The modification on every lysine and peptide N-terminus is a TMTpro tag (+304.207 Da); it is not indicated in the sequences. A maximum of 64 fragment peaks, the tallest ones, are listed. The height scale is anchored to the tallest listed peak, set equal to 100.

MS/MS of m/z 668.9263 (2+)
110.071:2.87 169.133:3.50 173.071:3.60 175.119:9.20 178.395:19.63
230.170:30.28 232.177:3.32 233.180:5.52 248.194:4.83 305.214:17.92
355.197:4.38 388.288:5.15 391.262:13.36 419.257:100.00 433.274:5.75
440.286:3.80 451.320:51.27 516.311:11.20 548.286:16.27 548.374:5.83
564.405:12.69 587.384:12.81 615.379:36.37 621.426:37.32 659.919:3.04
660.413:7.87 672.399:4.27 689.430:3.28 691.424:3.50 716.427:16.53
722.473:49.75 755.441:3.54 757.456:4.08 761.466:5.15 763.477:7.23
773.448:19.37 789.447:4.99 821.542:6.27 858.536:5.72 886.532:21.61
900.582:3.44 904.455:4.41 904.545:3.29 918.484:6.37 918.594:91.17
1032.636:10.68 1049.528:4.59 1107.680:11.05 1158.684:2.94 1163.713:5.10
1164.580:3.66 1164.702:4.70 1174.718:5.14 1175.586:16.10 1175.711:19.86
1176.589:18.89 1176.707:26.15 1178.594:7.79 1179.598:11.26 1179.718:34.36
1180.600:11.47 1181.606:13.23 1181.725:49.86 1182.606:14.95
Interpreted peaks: 451.320 (y1 +K); 564.405 (y2 +I); 621.426 (y3 +G); 722.473 (y4 +T); 821.542 (y5 +V); 918.594 (y6 +P); 419.257 (b1 +N); 516.311 (b2 +P); 615.379 (b3 +V); 716.427 (b4 +T); 773.448 (b5 +G); 886.532 (b6 +I); 900.582 (y6-H2O); 755.441 (b5-H2O); 391.262 (a1); 587.384 (a3); 858.536 (a6); 659.919 (precursor-H2O++); 660.413 (precursor-NH3++); 355.197 (int(PVTG)); 305.214 (whole tag)
Assignment: NPVTGIK (prob. 99%)
Modifications: only the fixed ones
Elemental formula: C48[13C]14H107N11[15N]4O16
Error: +0.7 ppm
Backbone bonds with an ion: 6 of 6
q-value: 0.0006
Neutral mass: 1335.838 Da
Order not fixed by the main ion series: none

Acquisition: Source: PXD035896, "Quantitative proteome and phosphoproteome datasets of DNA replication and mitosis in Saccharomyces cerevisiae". Sample source (organism): Saccharomyces cerevisiae. Sample conditions: strain: W303; material: cells; genotype: wild type; medium: YEPD (yeast extract, peptone, glucose); method: TMT isobaric labelling. Proteins were cut into peptides with trypsin. Spectra were acquired by HCD fragmentation.